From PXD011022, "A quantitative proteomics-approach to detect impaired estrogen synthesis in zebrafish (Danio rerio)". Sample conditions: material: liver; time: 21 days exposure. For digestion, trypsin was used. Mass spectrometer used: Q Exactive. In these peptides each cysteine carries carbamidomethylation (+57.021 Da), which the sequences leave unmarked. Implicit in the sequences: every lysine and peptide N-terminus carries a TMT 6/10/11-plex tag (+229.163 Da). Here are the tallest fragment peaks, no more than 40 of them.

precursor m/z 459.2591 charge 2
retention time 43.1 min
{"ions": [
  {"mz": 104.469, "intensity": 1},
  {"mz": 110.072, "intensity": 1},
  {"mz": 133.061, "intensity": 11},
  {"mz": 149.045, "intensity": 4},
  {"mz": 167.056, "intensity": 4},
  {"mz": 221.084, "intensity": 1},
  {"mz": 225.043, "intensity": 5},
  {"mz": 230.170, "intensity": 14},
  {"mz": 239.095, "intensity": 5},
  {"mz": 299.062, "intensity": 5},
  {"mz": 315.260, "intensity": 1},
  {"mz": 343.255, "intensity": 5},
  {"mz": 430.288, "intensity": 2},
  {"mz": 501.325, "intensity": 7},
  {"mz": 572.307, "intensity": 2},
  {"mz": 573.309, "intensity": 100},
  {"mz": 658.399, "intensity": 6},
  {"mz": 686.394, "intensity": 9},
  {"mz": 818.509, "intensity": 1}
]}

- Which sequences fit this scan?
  {"IDDLVGG": "fairly confident"}

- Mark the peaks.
  573.309,b_3
230.170,whole tag
133.061,y_2
686.394,b_4
658.399,a_4
343.255,b_1
430.288,a_2
315.260,a_1